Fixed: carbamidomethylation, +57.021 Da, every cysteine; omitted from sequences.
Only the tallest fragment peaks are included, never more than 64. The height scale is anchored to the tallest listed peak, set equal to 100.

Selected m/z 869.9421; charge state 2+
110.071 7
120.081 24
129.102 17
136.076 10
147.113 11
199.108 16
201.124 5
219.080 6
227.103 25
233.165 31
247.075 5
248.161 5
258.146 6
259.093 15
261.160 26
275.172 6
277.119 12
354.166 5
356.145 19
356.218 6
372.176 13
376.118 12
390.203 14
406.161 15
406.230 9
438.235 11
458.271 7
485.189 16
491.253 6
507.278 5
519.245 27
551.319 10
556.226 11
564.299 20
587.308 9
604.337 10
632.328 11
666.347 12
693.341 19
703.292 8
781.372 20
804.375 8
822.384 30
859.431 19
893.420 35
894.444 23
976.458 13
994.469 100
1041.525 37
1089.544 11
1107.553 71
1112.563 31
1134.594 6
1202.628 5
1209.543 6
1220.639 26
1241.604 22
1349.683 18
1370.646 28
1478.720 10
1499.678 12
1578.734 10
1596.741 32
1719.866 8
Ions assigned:
147.11: y1
248.16: y2
406.23: y4
507.28: y5
564.30: y6
693.34: y7
822.38: y8
893.42: y9
994.47: y10
1107.55: y11
1220.64: y12
1349.68: y13
1478.72: y14
261.16: b2
390.20: b3
519.25: b4
632.33: b5
129.10: y1-H2O
804.38: y8-H2O
976.46: y10-H2O
1089.54: y11-H2O
1202.63: y12-H2O
233.17: a2
491.25: a4
604.34: a5
259.09: int(EE)
277.12: int(FE)
354.17: int(EEL-H2O)
356.22: int(ELL)
372.18: int(EEL)
406.16: int(FEE)
120.08: imm(F)
Sequence: LFEELLTAEEGTSATK
Match confidence: very high
Molecular formula: C76H123N17O29 | Monoisotopic mass: 1737.8673 Da | Matched intensity: 58% | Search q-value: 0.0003 | Measured neutral mass: 1737.870 Da

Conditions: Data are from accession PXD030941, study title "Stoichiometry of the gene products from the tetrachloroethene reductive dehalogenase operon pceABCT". Digestion: trypsin. Instrument of acquisition: Orbitrap Exploris 480.